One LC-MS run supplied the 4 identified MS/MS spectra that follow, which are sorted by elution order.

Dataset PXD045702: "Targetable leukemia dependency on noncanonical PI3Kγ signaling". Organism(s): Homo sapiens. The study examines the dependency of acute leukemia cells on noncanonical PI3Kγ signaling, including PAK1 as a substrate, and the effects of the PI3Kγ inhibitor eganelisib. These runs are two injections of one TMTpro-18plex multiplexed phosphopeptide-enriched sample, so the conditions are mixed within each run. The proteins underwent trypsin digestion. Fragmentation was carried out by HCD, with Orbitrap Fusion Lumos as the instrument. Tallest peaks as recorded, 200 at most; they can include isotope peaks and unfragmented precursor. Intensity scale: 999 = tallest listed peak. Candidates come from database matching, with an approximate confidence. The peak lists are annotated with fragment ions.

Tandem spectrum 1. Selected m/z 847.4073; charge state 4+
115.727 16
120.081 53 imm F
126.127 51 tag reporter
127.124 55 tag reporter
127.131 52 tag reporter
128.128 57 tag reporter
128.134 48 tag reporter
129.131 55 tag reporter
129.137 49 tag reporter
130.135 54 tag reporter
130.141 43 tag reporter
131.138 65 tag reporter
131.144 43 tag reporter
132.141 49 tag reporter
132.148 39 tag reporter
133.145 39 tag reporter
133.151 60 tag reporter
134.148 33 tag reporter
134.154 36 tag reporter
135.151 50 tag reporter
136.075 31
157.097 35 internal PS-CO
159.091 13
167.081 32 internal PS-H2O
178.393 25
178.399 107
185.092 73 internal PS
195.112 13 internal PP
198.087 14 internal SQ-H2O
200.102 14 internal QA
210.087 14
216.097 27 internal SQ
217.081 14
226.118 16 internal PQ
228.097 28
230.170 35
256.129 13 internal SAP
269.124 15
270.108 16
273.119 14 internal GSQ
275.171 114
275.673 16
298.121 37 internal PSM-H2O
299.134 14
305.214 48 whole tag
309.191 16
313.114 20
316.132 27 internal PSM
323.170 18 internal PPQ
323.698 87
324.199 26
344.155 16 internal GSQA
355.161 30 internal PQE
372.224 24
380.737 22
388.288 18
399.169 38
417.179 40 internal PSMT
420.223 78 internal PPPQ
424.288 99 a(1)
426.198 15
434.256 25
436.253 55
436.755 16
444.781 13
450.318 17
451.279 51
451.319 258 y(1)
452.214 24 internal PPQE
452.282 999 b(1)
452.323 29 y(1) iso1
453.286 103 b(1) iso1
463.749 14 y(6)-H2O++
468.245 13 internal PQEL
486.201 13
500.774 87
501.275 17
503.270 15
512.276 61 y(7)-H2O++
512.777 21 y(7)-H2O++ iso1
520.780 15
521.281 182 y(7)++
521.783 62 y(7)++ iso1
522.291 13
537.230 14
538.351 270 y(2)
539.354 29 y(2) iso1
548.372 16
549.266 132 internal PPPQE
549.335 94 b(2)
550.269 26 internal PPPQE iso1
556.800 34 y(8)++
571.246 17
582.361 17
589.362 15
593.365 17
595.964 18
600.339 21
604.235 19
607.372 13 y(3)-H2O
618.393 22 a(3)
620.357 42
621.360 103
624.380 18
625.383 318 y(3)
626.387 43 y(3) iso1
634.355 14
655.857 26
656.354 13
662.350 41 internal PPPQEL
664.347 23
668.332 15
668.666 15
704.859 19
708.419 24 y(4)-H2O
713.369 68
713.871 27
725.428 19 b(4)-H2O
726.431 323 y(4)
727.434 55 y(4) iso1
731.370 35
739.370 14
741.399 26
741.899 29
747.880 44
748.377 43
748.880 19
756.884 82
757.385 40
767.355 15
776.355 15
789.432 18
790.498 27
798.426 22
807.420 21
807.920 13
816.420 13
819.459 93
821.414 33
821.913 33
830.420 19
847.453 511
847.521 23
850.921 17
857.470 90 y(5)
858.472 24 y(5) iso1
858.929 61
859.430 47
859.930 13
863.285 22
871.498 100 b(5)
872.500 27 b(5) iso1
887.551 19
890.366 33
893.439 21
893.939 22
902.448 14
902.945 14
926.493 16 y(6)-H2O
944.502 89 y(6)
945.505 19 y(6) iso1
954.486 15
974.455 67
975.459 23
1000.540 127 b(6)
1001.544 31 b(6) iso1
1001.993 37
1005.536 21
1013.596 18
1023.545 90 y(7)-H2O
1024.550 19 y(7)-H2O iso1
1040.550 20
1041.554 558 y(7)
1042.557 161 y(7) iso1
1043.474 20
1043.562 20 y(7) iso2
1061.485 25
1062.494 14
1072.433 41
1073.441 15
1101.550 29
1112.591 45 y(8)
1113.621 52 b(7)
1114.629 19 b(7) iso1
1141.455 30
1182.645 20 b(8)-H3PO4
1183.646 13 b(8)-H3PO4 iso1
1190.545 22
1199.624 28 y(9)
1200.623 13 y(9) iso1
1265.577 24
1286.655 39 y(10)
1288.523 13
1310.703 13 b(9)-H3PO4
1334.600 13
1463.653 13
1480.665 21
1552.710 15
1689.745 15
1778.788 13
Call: [TMTpro]-FPPPQELS[Phospho]QDSFGSQASSAPSMTSSK[TMTpro] (98%)

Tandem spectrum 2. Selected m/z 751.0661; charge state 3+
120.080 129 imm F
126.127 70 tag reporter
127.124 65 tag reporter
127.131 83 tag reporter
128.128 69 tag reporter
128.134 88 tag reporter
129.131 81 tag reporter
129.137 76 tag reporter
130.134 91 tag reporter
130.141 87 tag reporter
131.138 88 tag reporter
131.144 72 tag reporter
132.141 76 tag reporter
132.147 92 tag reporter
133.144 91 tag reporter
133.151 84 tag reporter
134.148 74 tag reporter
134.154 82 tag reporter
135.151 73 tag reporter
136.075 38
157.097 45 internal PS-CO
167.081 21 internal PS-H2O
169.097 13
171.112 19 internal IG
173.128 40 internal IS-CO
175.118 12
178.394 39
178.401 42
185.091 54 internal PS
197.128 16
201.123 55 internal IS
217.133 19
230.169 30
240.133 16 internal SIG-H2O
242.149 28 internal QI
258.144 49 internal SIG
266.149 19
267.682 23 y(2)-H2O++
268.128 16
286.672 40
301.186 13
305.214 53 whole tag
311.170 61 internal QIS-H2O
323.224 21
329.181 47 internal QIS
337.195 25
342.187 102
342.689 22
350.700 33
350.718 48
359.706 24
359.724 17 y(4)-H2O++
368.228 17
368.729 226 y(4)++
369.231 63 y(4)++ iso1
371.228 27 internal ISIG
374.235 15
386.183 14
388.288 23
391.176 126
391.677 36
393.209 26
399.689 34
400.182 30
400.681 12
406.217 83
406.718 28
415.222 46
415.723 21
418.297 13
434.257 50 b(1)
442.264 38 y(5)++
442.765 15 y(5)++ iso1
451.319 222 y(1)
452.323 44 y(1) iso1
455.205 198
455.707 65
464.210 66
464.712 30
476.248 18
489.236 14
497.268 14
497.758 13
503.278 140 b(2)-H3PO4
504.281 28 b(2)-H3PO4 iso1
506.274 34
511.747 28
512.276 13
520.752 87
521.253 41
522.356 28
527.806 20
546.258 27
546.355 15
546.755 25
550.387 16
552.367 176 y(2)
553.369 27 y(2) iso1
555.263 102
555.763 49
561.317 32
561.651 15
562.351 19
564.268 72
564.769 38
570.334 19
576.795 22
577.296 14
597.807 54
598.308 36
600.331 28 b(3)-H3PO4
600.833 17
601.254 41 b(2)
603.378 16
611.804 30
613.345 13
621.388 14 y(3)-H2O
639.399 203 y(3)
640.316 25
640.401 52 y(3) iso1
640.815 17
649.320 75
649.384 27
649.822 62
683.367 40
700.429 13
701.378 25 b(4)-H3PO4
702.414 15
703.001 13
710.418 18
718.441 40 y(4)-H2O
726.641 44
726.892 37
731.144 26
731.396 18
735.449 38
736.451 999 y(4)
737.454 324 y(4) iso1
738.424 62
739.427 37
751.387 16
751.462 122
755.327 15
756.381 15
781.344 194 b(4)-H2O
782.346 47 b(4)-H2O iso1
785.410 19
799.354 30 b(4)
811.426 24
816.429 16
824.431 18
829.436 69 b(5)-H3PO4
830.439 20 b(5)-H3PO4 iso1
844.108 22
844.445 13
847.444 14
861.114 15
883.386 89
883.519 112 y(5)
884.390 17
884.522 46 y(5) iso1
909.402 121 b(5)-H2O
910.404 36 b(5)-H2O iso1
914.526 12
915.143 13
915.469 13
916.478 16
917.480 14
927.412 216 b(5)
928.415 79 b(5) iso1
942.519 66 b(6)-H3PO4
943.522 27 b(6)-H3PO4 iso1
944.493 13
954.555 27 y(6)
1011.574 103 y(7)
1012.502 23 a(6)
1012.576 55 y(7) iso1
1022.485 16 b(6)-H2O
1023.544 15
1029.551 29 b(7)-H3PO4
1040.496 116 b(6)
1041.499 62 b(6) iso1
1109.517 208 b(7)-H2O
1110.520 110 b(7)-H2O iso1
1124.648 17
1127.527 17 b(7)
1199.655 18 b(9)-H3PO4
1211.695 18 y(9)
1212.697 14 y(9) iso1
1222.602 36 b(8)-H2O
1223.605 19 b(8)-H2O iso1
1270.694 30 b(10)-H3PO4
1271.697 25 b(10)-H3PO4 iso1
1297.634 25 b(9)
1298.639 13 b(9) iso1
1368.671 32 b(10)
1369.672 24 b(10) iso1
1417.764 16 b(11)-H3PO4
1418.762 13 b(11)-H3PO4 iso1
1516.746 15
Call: [TMTpro]-ES[Phospho]PTQISIGAFPSTK[TMTpro] (99%)

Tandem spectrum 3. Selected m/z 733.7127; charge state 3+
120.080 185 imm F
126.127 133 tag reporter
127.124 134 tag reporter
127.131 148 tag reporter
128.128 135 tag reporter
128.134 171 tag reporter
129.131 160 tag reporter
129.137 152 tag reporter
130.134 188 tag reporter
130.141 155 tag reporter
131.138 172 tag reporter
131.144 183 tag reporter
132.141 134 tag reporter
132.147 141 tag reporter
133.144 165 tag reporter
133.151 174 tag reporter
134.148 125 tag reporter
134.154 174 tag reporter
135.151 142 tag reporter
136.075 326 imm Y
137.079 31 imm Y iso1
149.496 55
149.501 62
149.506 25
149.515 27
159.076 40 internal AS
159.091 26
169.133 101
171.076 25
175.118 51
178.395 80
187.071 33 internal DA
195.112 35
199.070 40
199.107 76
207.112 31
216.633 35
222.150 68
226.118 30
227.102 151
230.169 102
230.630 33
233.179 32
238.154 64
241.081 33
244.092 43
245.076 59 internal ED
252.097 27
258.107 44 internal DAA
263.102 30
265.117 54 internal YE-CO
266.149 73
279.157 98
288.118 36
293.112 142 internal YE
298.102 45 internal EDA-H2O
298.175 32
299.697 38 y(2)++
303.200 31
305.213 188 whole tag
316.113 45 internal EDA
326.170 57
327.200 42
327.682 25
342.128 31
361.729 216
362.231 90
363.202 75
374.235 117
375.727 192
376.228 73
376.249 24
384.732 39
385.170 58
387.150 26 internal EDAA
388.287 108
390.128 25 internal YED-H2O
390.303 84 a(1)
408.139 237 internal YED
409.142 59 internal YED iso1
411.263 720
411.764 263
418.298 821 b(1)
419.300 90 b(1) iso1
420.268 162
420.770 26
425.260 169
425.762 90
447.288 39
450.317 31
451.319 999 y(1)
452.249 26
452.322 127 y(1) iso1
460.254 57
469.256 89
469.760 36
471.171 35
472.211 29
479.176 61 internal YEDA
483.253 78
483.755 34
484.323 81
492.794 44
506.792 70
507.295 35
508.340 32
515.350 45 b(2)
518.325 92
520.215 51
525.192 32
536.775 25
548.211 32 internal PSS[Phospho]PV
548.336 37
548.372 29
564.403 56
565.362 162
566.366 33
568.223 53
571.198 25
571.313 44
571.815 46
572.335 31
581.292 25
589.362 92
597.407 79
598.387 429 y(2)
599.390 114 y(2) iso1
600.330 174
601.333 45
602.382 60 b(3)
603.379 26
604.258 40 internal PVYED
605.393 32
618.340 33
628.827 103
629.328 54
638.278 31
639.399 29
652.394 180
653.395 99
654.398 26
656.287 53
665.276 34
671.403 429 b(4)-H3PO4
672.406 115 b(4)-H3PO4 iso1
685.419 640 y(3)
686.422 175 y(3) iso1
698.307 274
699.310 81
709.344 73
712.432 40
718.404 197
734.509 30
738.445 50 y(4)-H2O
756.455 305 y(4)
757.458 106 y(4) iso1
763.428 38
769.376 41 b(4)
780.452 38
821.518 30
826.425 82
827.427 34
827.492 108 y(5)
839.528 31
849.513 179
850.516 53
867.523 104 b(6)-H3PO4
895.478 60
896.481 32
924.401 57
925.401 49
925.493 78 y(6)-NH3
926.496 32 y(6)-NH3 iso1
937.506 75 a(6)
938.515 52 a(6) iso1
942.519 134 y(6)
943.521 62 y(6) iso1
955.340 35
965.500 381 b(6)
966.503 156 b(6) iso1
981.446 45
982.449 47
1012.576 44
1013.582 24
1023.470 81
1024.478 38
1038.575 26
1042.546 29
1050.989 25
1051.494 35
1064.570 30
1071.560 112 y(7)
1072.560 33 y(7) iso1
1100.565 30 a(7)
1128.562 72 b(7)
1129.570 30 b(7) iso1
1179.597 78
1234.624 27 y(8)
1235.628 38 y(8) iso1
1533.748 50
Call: [TMTpro]-LPSS[Phospho]PVYEDAASFK[TMTpro] (98%)

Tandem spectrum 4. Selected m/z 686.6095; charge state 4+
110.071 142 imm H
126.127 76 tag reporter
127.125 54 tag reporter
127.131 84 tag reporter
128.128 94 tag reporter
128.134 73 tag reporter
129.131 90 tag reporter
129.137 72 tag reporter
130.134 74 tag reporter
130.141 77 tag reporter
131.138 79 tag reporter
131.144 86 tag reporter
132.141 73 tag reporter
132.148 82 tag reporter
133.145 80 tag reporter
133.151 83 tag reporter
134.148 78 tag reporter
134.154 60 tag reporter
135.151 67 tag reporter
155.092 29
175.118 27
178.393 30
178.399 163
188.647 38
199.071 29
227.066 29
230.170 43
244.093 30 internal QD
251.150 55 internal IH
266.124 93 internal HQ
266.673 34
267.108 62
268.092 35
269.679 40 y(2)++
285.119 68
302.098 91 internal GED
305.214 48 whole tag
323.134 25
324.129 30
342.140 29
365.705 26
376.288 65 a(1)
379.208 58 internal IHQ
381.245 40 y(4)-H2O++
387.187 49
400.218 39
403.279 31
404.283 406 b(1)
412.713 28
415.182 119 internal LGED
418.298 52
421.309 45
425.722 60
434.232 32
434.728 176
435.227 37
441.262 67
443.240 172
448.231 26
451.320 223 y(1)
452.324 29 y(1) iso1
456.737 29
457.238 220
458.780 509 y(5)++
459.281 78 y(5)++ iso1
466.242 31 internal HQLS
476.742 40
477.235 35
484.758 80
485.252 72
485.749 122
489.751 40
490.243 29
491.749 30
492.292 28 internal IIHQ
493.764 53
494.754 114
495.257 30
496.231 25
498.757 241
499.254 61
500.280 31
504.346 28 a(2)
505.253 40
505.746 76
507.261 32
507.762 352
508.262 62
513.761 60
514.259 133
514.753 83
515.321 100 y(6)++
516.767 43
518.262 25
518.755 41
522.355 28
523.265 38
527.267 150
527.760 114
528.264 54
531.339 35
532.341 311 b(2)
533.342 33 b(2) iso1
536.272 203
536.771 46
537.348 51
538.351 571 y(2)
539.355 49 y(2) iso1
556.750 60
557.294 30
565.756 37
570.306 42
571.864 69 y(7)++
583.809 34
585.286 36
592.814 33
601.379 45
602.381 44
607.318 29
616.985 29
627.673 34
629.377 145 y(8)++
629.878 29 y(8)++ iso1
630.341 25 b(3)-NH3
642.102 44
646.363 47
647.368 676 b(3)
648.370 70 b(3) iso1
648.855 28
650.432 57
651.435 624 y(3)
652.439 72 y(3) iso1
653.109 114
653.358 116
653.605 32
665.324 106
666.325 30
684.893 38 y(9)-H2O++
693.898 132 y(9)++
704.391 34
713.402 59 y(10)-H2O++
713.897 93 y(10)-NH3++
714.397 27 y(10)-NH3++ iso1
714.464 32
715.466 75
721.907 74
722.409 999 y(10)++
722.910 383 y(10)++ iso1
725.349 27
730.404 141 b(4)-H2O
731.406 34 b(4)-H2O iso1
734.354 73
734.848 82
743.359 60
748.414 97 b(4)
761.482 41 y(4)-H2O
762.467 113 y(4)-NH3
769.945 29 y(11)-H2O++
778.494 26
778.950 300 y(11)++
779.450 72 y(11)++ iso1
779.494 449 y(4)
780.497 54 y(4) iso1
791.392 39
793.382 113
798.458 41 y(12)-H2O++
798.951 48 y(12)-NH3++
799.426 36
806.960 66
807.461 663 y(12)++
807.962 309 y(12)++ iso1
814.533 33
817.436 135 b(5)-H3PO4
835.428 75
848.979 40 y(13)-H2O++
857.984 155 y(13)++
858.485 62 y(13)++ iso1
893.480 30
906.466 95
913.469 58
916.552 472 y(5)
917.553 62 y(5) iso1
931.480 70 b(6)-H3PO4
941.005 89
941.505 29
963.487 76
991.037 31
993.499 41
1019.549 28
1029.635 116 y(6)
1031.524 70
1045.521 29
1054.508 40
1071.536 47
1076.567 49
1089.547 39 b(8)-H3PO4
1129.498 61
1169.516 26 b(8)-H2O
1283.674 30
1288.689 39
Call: [TMTpro]-VQDTS[Phospho]NTGLGEDIIHQLSK[TMTpro] (90%)